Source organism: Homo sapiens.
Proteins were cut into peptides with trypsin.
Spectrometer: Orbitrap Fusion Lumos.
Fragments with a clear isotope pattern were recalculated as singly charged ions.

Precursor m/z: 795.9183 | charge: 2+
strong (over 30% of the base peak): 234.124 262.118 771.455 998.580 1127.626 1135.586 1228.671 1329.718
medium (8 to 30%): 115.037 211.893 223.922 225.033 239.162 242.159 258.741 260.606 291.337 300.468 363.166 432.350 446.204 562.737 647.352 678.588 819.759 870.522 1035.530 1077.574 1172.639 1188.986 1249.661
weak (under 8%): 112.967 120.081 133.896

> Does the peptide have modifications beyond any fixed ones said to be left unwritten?
Affirmative: a heavy SILAC label on K14.

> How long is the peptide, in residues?
14 amino acid residues.

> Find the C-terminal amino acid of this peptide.
Lysine, i.e. K.

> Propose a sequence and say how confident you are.
NFTTEQVTAMLLSK(+8.01)
Confidence: confident

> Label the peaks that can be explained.
- 1228.67: y11
- 1329.72: y12
- 234.12: a2
- 262.12: b2
- 1127.63: y10
- 998.58: y9
- 771.46: y7
- 242.16: y2
- 870.52: y8
- 363.17: b3
- 446.20: b4-18
- 120.08: immonium F